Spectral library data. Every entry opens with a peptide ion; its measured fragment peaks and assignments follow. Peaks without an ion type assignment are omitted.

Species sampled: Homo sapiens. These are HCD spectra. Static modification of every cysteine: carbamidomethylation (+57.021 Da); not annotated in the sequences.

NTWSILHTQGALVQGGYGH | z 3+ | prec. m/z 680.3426
101.07 | 11 imm. Q / 110.07 | 62 imm. H
129.07 | 23 int(GA) / 136.08 | 24 imm. Y
156.08 | 100 y1 / 157.13 | 18 int(AL-28)
159.09 | 97 imm. W / 173.13 | 14 int(SI-28)
185.13 | 10 int(AL) / 188.10 | 95 a2
195.09 | 8 y2-18 / 198.09 | 14 b2-18
201.12 | 10 int(SI) / 213.10 | 66 y2
216.10 | 63 b2 / 228.13 | 7 int(VQ)
242.15 | 15 int(GAL) / 251.15 | 12 int(LH)
376.16 | 17 y3 / 384.17 | 11 b3-18
402.18 | 9 b3 / 433.18 | 17 y4
451.27 | 9 int(SILH) / 490.20 | 76 y5
596.30 | 8 b11-18^2 / 596.80 | 9 b11-17^2
601.24 | 54 y6-17 / 618.26 | 31 y6
653.82 | 12 y13-18^2 / 662.82 | 25 y13^2
717.33 | 39 y7 / 719.37 | 11 y14^2
719.87 | 13 y14^2 M+1 / 775.91 | 7 y15^2
776.41 | 8 y15^2 M+1 / 810.42 | 12 y16-18^2
819.42 | 39 y16^2 / 830.42 | 18 y8
903.46 | 10 y17-18^2 / 903.96 | 17 y17-17^2
912.46 | 39 y17^2 / 958.48 | 24 y10
1069.51 | 12 y11-17 / 1187.58 | 26 y12
1209.60 | 13 b11 / 1324.64 | 13 y13
Conf.: 0.99

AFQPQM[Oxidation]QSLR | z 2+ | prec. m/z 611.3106
120.08 | 41 imm. F / 158.09 | 2 y1-17
175.12 | 13 y1 / 191.12 | 57 a2
219.11 | 26 b2 / 226.12 | 7 int(QP)
276.13 | 8 int(FQ) / 288.21 | 5 y2
347.17 | 8 b3 / 375.24 | 9 y3
389.70 | 1 y6^2 / 406.23 | 8 y7-64^2
429.72 | 3 y7-17^2 / 438.23 | 32 y7^2
493.25 | 21 y8-18^2 / 503.30 | 12 y4
650.33 | 9 y5 / 714.39 | 8 y6-64
761.36 | 2 y6-17 / 778.39 | 6 y6
811.45 | 99 y7-64 / 875.45 | 100 y7
939.50 | 6 y8-64 / 986.48 | 5 y8-17
1003.51 | 7 y8
Conf.: 0.99

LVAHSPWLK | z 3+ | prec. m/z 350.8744
110.07 | 97 imm. H / 129.10 | 58 y1-18
130.09 | 53 y1-17 / 143.12 | 24 int(VA-28)
147.11 | 80 y1 / 159.09 | 21 imm. W
171.11 | 12 int(VA) / 181.11 | 23 int(AH-28)
185.17 | 78 a2 / 209.10 | 78 int(AH)
211.13 | 7 b4^2 / 213.16 | 11 b2
225.10 | 20 int(HS) / 242.19 | 5 y2-18
256.14 | 8 int(PW-28) / 260.20 | 31 y2
272.17 | 10 y4^2 / 278.13 | 10 int(AHS-18)
284.14 | 29 int(PW) / 296.14 | 23 int(AHS)
308.17 | 25 int(VAH) / 353.16 | 5 int(SPW-18)
371.17 | 21 int(SPW) / 375.21 | 42 y6-18^2
384.21 | 100 y6^2 / 393.26 | 5 a4
395.20 | 18 int(VAHS) / 397.22 | 14 int(PWL)
410.73 | 31 y7-18^2 / 419.73 | 66 y7^2
421.26 | 5 b4 / 446.28 | 18 y3
460.26 | 10 y8-18^2 / 469.27 | 31 y8^2
484.26 | 9 int(SPWL) / 508.23 | 8 int(HSPW)
543.33 | 51 y4 / 612.35 | 11 y5-18
630.36 | 76 y5 / 749.41 | 8 y6-18
767.42 | 21 y6 / 773.41 | 5 b7-18
791.42 | 5 b7 / 838.46 | 9 y7
Conf.: 0.99

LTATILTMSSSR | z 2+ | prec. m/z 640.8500
173.09 | 9 int(TA) / 175.12 | 22 y1
187.14 | 80 a2 / 197.13 | 29 b2-18
215.14 | 46 b2 / 268.17 | 25 b3-18
369.21 | 32 b4-18 / 387.22 | 11 b4
436.22 | 15 y4 / 482.30 | 11 b5-18
567.26 | 21 y5 / 668.31 | 65 y6
781.39 | 100 y7 / 894.48 | 31 y8
995.52 | 28 y9 / 1066.56 | 34 y10
1167.61 | 12 y11
Conf.: 0.99